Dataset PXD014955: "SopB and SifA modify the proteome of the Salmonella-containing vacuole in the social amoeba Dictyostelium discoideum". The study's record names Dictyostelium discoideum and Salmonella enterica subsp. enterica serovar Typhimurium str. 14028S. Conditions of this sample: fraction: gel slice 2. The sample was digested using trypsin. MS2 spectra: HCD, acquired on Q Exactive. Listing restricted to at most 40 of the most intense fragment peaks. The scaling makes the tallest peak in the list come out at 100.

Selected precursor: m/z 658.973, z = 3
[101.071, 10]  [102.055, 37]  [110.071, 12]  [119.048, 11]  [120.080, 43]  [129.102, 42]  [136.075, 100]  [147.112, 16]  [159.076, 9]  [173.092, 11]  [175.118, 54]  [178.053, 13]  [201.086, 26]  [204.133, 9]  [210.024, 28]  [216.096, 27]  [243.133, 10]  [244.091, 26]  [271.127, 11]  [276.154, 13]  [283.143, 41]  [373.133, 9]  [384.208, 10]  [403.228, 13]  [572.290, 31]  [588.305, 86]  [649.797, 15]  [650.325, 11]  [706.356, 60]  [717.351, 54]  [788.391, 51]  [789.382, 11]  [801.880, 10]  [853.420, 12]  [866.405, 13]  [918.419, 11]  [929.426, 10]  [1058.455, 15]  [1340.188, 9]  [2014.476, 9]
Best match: NEELRN[Deamidated]TAEEAEGQLDR (90%)
Elemental formula: C78H127N25O35 | Share of listed intensity explained: 42% | Protein: Myosin-2 heavy chain (mhcA, P08799) | Residues: 1376-1392 | Order taken from the database: N1-E2, L4-A8, G13-Q14, L15-D16
Peak identities:
| m/z | ion |
|---|---|
| 101.071 | imm. Q |
| 102.055 | imm. E |
| 175.118 | y1 |
| 216.096 | a2 |
| 244.091 | b2 |
| 373.133 | b3 |
| 403.228 | y3 |
| 588.305 | y5 |
| 717.351 | y6 |
| 788.391 | y7 |
| 801.880 | y14 2+ |
| 866.405 | y15 2+ |
| 929.426 | b8 |
| 1058.455 | b9 |